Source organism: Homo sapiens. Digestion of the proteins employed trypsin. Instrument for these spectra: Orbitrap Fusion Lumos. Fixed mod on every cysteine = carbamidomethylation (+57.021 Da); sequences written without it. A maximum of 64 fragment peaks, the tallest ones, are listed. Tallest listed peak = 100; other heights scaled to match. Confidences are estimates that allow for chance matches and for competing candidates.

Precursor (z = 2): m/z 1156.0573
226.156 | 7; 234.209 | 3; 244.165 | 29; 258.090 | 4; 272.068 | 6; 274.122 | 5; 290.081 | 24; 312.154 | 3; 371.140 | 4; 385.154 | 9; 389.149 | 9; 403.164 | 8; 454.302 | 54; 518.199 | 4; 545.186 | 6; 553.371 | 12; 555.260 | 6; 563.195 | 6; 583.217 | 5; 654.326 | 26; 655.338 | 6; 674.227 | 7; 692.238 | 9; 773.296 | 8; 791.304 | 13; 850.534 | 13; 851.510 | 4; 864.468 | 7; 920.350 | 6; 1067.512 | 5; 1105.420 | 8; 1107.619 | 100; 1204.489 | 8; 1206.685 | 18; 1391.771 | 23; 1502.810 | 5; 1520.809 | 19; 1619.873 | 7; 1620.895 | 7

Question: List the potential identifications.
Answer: ECICEVEGQVPCPSLVPLPK (confident, 99%)

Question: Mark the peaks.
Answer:
m/z 1107.62: y10
m/z 454.30: y4
m/z 244.17: y2
m/z 654.33: int. PCPSLV
m/z 290.08: b2
m/z 1391.77: y13
m/z 1520.81: y14
m/z 1206.69: y11
m/z 850.53: y8
m/z 791.30: b6
m/z 553.37: y5
m/z 692.24: b5
m/z 385.15: b3-H2O
m/z 389.15: int. CEV
m/z 1204.49: b10
m/z 773.30: b6-H2O
m/z 1105.42: b9
m/z 403.16: b3
m/z 674.23: b5-H2O
m/z 226.16: y2-H2O
m/z 1619.87: y15
m/z 920.35: b7
m/z 563.20: b4
m/z 545.19: b4-H2O
m/z 555.26: int. PCPSL
m/z 272.07: b2-H2O
m/z 274.12: int. CI
m/z 1502.81: y14-H2O
m/z 258.09: int. PC
m/z 371.14: int. CEV-H2O

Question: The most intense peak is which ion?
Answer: m/z 1107.619: y10, the last 10 residues (PCPSLVPLPK), charge 1+.

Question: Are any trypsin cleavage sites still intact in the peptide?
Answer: None present.

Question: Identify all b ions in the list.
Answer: b2, b3, b4, b5, b6, b7, b9 and b10.

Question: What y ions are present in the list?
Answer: y2, y4, y5, y8, y10, y11, y13, y14 and y15.